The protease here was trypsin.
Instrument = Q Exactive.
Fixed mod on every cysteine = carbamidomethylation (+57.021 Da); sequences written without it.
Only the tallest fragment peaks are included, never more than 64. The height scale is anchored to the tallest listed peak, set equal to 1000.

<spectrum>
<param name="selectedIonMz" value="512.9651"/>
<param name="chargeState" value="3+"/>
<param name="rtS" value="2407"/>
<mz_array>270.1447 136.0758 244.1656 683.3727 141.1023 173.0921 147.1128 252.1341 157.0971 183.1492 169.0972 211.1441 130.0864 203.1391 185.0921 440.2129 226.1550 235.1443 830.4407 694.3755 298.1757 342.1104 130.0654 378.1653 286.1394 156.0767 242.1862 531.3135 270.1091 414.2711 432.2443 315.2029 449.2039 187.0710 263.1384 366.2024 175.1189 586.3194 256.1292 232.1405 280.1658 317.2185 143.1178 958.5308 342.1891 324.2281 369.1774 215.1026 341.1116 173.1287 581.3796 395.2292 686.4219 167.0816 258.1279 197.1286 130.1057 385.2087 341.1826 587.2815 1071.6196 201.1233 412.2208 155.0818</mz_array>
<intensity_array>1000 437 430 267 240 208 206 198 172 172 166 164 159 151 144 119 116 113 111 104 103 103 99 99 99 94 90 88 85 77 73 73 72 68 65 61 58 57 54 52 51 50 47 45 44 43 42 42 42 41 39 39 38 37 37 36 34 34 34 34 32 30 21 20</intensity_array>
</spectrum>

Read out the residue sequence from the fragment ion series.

The neutral mass calculated from the precursor m/z 512.9651 and charge 3+ is 1535.873 Da.

The y series is read from the C-terminus and starts from water plus a proton (19.018):
y1 147.1128: +128.0950 = K
y2 244.1656: +97.0528 = P
y3 315.2029: +71.0373 = A
y4 414.2711: +99.0682 = V
y6 586.3194: +172.0483 = maybe D + G; order not shown
y7 683.3727: +97.0533 = P
y8 830.4407: +147.0680 = F
y9 958.5308: +128.0901 = K
y10 1071.6196: +113.0888 = L/I
End of the y ladder to MH+: 465.26 = residues not identified by this step

The b series goes from the N-terminus, and its starting value is a proton (1.007):
b2 169.0972: +168.0899 = maybe A + P; order not shown
b3 256.1292: +87.0320 = S

Across the two ladders, b 256.1292 to the complement of y 1071.6196: 210.14 = maybe L/I + P; order not shown

The steps fix {168.0899}S{210.14}LKFP{172.0483}VAPK, where a mass stands for residues that they leave open. Each L may be isoleucine.

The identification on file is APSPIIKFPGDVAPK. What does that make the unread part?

AP weighs 168.090, for the gap of 168.0899.
PI weighs 210.137, for the gap of 210.14.
GD weighs 172.048, for the gap of 172.0483.
Calculated mass 1535.871 Da; observed 1535.873 Da.

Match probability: 99%
Identified fragments: 244.1656 -> y(2), 683.3727 -> y(7), 141.1023 -> a(2), 147.1128 -> y(1), 169.0972 -> b(2), 130.0864 -> y(1)-NH3, 440.2129 -> int(PGDVA), 226.1550 -> y(2)-H2O, 830.4407 -> y(8), 298.1757 -> y(3)-NH3, 286.1394 -> int(DVA), 270.1091 -> int(PGD), 414.2711 -> y(4), 315.2029 -> y(3), 586.3194 -> y(6), 256.1292 -> b(3), 958.5308 -> y(9), 342.1891 -> y(7)++, 324.2281 -> int(PII), 369.1774 -> int(PGDV), 395.2292 -> int(PSPI), 1071.6196 -> y(10)